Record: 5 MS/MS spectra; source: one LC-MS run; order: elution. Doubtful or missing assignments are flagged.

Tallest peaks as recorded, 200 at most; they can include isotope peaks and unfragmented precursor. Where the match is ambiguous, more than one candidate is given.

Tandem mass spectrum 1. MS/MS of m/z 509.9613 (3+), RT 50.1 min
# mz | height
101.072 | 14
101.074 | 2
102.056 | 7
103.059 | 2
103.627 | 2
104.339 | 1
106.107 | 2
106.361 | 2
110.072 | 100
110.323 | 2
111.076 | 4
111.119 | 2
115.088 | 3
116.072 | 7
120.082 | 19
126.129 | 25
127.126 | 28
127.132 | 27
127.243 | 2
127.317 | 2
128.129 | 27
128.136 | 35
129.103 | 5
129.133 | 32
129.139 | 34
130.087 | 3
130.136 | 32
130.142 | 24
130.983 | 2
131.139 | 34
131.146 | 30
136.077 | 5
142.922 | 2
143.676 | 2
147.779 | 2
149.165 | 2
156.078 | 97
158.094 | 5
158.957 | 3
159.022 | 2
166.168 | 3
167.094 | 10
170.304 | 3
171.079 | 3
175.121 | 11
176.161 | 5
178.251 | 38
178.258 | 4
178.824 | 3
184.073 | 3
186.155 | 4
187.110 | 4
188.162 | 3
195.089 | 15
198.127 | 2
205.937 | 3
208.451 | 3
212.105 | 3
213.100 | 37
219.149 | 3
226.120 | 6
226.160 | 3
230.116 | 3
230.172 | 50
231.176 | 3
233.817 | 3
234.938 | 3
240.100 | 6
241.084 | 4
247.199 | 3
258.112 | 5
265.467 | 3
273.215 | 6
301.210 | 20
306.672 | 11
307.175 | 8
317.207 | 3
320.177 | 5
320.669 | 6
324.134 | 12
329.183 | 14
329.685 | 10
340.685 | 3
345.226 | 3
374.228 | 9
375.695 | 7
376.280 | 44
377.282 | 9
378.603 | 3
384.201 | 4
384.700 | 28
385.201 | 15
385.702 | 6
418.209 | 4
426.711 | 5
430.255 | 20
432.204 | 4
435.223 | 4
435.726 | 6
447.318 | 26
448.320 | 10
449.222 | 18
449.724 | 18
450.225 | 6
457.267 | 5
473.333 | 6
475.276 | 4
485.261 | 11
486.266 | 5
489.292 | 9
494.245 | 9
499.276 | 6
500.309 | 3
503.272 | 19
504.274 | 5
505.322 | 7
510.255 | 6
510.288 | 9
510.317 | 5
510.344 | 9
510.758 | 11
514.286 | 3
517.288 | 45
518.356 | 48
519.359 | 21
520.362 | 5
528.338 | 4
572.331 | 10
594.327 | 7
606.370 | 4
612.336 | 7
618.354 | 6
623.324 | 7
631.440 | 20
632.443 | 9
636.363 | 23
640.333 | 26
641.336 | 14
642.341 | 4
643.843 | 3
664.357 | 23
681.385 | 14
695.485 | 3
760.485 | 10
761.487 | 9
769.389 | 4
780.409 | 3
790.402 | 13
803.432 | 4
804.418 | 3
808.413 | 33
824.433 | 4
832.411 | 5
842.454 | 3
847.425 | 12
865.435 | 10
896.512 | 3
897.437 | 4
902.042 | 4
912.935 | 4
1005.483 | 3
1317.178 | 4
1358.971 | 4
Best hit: no peptide assigned

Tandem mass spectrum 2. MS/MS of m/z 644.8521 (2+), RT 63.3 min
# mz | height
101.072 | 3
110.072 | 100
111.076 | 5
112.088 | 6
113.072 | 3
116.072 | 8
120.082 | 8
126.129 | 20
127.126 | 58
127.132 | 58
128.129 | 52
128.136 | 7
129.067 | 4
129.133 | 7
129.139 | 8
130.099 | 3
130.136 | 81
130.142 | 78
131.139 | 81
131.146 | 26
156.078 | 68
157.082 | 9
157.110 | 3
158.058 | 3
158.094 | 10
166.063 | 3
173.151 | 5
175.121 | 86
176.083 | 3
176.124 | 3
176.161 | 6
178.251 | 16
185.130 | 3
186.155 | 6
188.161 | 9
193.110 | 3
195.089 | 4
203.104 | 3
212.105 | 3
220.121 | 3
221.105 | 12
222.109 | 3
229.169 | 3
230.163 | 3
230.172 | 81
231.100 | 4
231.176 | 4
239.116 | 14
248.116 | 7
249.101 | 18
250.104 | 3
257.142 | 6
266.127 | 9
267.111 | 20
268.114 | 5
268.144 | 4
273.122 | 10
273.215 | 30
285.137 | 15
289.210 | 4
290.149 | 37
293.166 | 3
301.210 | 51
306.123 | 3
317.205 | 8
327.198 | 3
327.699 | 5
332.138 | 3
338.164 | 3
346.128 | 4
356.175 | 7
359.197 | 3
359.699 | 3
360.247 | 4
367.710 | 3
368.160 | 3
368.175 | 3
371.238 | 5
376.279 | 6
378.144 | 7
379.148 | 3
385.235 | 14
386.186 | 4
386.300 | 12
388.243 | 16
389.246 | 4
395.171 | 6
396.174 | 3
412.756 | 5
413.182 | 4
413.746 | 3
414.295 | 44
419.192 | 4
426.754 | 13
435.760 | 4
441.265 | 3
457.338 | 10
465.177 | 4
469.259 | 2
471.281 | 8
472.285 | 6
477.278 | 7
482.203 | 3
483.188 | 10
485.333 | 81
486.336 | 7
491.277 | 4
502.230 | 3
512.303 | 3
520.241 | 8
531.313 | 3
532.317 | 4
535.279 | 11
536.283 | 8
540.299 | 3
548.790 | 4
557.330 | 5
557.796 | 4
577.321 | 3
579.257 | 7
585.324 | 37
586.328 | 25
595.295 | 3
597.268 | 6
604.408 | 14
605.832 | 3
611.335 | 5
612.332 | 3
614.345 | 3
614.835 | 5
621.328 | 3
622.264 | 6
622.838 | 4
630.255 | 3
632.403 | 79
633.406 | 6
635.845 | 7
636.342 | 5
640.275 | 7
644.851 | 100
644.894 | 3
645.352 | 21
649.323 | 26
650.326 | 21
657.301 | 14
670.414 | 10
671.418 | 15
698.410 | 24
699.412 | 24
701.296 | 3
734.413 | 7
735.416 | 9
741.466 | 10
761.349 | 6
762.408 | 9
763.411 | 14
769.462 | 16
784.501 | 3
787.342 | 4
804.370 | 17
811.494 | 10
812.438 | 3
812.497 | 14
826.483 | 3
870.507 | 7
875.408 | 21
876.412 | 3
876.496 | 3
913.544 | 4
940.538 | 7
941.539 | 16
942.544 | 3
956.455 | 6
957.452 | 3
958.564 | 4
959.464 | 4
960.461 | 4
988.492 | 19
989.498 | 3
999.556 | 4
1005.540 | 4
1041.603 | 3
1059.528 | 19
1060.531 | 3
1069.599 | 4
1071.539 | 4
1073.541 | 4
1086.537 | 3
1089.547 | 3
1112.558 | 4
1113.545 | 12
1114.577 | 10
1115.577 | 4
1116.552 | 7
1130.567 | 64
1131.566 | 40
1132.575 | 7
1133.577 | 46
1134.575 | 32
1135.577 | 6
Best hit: [TMT6plex]-ALAFHTEDR
Confidence in the match: firm
Error: +9.5 ppm
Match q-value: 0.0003
Peak assignments:
immonium H 110.072
immonium H M+1 111.076
immonium R-NH3 112.088
immonium F 120.082
reporter ion 126.129
reporter ion 127.126
reporter ion 127.132
reporter ion 128.129
reporter ion 128.136
reporter ion 129.133
reporter ion 129.139
reporter ion 130.136
reporter ion 130.142
reporter ion 131.139
reporter ion 131.146
y(1)-H2O 157.110
y(1)-NH3 158.094
y(1) 175.121
y(1) M+1 176.124
internal LA 185.130
internal TE-CO 203.104
internal HT-H2O 221.105
internal HT-H2O M+1 222.109
whole tag 230.172
internal TE 231.100
whole tag M+1 231.176
internal HT 239.116
internal FH-CO 257.142
y(2)-NH3 273.122
a(1) 273.215
internal FH 285.137
y(2) 290.149
b(1) 301.210
internal TED 346.128
internal AFH 356.175
internal HTE 368.160
internal FHT-H2O 368.175
b(5)++ 385.235
internal FHT 386.186
a(2) 386.300
b(2) 414.295
y(3) 419.192
b(6)-H2O++ 426.754
b(6)++ 435.760
a(3) 457.338
internal LAFH 469.259
internal HTED 483.188
b(3) 485.333
b(3) M+1 486.336
b(7)-H2O++ 491.277
y(4)-H2O 502.230
y(4) 520.241
b(8)-H2O++ 548.790
b(8)++ 557.796
a(4) 604.408
b(4) 632.403
b(4) M+1 633.406
precursor-H2O++ 635.845
precursor-H2O++ M+1 636.342
y(5)-NH3 640.275
precursor++ 644.851
precursor++ M+1 645.352
y(5) 657.301
a(5) 741.466
b(5) 769.462
y(6)-NH3 787.342
y(6) 804.370
b(6) 870.507
y(7) 875.408
y(7) M+1 876.412
y(8) 988.492
y(8) M+1 989.498
b(7) 999.556
b(8) 1114.577
b(8) M+1 1115.577

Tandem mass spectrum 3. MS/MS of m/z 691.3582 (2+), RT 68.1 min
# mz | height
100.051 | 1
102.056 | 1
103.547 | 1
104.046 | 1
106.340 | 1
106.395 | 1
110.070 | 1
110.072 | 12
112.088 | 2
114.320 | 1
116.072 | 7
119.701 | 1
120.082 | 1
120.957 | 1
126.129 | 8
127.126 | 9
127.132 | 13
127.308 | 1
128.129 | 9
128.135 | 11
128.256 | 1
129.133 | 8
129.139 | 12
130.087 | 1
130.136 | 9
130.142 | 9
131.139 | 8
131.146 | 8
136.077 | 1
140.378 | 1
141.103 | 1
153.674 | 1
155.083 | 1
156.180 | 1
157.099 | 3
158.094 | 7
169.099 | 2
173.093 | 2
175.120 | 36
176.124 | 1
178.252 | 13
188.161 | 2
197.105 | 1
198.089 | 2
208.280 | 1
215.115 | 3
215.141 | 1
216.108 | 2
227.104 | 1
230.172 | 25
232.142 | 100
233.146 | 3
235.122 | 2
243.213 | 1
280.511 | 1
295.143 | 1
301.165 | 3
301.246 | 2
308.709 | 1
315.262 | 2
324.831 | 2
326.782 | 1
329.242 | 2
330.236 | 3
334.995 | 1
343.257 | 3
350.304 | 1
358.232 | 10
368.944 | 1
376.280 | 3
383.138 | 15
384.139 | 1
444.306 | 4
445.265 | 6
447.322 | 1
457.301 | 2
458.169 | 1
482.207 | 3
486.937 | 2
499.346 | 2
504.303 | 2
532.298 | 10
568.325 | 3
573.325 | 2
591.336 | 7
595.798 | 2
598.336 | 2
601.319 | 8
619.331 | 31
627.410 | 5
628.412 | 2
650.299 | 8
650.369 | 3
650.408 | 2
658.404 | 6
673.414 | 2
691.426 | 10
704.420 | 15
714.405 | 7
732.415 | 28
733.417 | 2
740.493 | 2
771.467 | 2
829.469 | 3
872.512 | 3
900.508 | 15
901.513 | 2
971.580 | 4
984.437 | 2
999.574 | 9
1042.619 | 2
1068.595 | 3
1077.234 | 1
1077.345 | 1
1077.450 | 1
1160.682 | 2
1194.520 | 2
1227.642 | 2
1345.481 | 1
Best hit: [TMT6plex]-QSSSLPAVC[Trioxidation]GR
Confidence in the match: good
Error: +10.7 ppm
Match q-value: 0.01
Peak assignments:
immonium R-NH3 112.088
reporter ion 126.129
reporter ion 127.126
reporter ion 127.132
reporter ion 128.129
reporter ion 128.135
reporter ion 129.133
reporter ion 129.139
reporter ion 130.136
reporter ion 130.142
reporter ion 131.139
reporter ion 131.146
internal PA-CO 141.103
y(1)-NH3 158.094
internal PA 169.099
y(1) 175.120
y(1) M+1 176.124
y(2)-NH3 215.115
whole tag 230.172
y(2) 232.142
y(2) M+1 233.146
a(1) 330.236
b(1) 358.232
y(3) 383.138
y(3) M+1 384.139
b(2) 445.265
y(4) 482.207
a(3) 504.303
b(3) 532.298
a(4) 591.336
b(4)-H2O 601.319
b(4) 619.331
y(6) 650.299
a(5) 704.420
b(5)-H2O 714.405
b(5) 732.415
b(5) M+1 733.417
b(6) 829.469
a(7) 872.512
b(7) 900.508
b(7) M+1 901.513
a(8) 971.580
b(8) 999.574

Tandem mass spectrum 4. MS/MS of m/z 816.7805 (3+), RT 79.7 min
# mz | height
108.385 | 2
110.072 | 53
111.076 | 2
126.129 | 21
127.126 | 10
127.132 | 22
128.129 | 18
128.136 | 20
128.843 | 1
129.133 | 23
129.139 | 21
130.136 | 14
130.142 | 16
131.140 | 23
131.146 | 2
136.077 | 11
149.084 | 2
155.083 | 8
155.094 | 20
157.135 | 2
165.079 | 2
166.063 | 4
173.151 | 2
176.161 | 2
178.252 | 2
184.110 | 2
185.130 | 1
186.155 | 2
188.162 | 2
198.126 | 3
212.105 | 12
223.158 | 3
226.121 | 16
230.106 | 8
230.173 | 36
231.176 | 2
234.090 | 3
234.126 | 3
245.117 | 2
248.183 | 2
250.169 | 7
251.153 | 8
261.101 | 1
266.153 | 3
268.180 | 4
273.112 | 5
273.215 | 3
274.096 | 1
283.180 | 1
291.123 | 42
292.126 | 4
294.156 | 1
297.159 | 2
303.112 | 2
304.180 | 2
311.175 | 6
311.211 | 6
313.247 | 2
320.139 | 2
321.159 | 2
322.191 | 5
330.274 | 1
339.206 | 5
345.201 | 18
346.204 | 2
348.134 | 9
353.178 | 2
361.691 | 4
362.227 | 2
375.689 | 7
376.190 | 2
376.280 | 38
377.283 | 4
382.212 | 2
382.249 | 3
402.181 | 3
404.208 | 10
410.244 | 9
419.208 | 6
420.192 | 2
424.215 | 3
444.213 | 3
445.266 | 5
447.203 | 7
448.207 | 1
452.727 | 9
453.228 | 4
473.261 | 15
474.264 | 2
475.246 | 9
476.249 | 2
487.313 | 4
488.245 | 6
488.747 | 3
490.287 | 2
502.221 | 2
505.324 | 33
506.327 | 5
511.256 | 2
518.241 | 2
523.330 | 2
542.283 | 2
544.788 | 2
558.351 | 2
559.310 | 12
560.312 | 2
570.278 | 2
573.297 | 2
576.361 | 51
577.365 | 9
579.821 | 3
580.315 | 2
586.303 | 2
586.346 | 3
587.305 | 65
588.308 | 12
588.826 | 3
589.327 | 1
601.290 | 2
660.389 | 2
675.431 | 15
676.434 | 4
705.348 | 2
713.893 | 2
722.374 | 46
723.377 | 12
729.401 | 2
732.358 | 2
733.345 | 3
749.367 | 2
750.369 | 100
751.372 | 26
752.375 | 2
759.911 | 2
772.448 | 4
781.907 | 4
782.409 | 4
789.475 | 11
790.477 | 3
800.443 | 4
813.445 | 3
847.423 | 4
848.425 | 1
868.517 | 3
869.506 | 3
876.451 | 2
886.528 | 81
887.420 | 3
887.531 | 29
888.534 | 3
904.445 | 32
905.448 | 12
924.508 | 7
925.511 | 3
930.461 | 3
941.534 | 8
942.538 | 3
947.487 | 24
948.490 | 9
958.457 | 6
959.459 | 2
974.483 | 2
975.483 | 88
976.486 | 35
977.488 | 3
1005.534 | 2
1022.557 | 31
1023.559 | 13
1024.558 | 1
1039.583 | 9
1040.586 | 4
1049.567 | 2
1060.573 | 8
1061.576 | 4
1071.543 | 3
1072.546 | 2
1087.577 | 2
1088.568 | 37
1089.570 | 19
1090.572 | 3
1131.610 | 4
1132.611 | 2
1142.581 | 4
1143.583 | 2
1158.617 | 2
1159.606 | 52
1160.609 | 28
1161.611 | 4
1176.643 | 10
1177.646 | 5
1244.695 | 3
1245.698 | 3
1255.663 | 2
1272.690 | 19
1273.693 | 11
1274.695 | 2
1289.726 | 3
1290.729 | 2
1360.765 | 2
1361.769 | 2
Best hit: [TMT6plex]-DQNYPGAIAIHH[Oxidation]PNVAEK[TMT6plex]
Confidence in the match: fair
Peak assignments:
immonium H 110.072
immonium H M+1 111.076
reporter ion 126.129
reporter ion 127.126
reporter ion 127.132
reporter ion 128.129
reporter ion 128.136
reporter ion 129.133
reporter ion 129.139
reporter ion 130.136
reporter ion 130.142
reporter ion 131.140
reporter ion 131.146
immonium Y 136.077
internal PG 155.083
internal AI-CO 157.135
internal PN-CO 184.110
internal AI 185.130
internal PN 212.105
internal IH-CO 223.158
internal PGA 226.121
whole tag 230.173
whole tag M+1 231.176
internal IH 251.153
internal HH[Oxidation] 291.123
internal HH[Oxidation] M+1 292.126
internal PNV 311.175
internal AIH 322.191
internal PGAI 339.206
b(1) 345.201
b(1) M+1 346.204
y(1) 376.280
y(1) M+1 377.283
internal PNVA 382.212
internal IHH[Oxidation] 404.208
internal PGAIA 410.244
a(2) 445.266
b(2) 473.261
b(2) M+1 474.264
internal AIHH[Oxidation] 475.246
internal AIHH[Oxidation] M+1 476.249
y(2)-H2O 487.313
internal HH[Oxidation]PN 502.221
y(2) 505.324
y(2) M+1 506.327
internal PNVAE 511.256
internal PGAIAI 523.330
y(3)-H2O 558.351
a(3) 559.310
a(3) M+1 560.312
b(3)-NH3 570.278
y(3) 576.361
y(3) M+1 577.365
y(8)-H2O++ 579.821
b(3) 587.305
b(3) M+1 588.308
y(8)++ 588.826
y(8)++ M+1 589.327
y(4) 675.431
y(4) M+1 676.434
a(4) 722.374
a(4) M+1 723.377
b(4)-H2O 732.358
b(4)-NH3 733.345
b(4) 750.369
b(4) M+1 751.372
b(4) M+2 752.375
y(5)-NH3 772.448
b(12)++ 781.907
b(12)++ M+1 782.409
y(5) 789.475
y(5) M+1 790.477
b(5) 847.423
b(5) M+1 848.425
y(6)-H2O 868.517
y(6)-NH3 869.506
a(6) 876.451
y(6) 886.528
b(6)-NH3 887.420
y(6) M+1 887.531
y(6) M+2 888.534
b(6) 904.445
b(6) M+1 905.448
a(7) 947.487
a(7) M+1 948.490
b(7)-NH3 958.457
b(7)-NH3 M+1 959.459
b(7) 975.483
b(7) M+1 976.486
b(7) M+2 977.488
y(7)-NH3 1022.557
y(7)-NH3 M+1 1023.559
y(7)-NH3 M+2 1024.558
y(7) 1039.583
y(7) M+1 1040.586
a(8) 1060.573
a(8) M+1 1061.576
b(8)-NH3 1071.543
b(8)-NH3 M+1 1072.546
b(8) 1088.568
b(8) M+1 1089.570
b(8) M+2 1090.572
a(9) 1131.610
a(9) M+1 1132.611
b(9)-NH3 1142.581
b(9)-NH3 M+1 1143.583
b(9) 1159.606
b(9) M+1 1160.609
b(9) M+2 1161.611
y(8) 1176.643
y(8) M+1 1177.646
a(10) 1244.695
a(10) M+1 1245.698
b(10)-NH3 1255.663
b(10) 1272.690
b(10) M+1 1273.693
b(10) M+2 1274.695
y(9) 1289.726
y(9) M+1 1290.729
y(10) 1360.765
y(10) M+1 1361.769

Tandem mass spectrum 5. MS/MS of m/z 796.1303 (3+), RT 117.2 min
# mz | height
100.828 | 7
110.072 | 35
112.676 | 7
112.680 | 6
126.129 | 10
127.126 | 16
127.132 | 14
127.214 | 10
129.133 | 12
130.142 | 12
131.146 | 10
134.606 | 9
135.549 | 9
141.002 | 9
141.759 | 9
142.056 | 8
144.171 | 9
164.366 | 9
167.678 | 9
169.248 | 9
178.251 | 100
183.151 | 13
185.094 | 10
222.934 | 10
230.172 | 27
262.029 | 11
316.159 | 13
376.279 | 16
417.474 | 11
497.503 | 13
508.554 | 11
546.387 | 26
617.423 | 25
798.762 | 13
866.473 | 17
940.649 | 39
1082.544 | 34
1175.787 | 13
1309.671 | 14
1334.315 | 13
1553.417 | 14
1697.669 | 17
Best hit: [TMT6plex]-FGEIW[Trp->Kynurenin]TDLNHPILAGLK[TMT6plex]
Confidence in the match: speculative
Peak assignments:
immonium H 110.072
reporter ion 126.129
reporter ion 127.126
reporter ion 127.132
reporter ion 129.133
reporter ion 130.142
reporter ion 131.146
whole tag 230.172
y(1) 376.279
y(3) 546.387
y(4) 617.423
b(5) 866.473
y(7) 940.649
b(7) 1082.544
b(9) 1309.671

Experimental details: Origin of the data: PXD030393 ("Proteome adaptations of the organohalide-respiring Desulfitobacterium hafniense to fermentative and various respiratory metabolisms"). The origin of the sample is Desulfitobacterium hafniense DCB-2. Cell pellets sonicated, SDS-solubilised, FASP digestion with Lys-C/trypsin, TMT10plex labelling, pooled, OFF-Gel fractionation into 12 fractions; nano RP C18 LC on Orbitrap Fusion Lumos, top-speed DDA with HCD. Experimental condition: strain: DCB-2; material: cells; extract: OFF-Gel peptide fraction; fraction: 05. Proteins were proteolysed with trypsin. The spectra come from Orbitrap Fusion Lumos, and fragmentation was by HCD.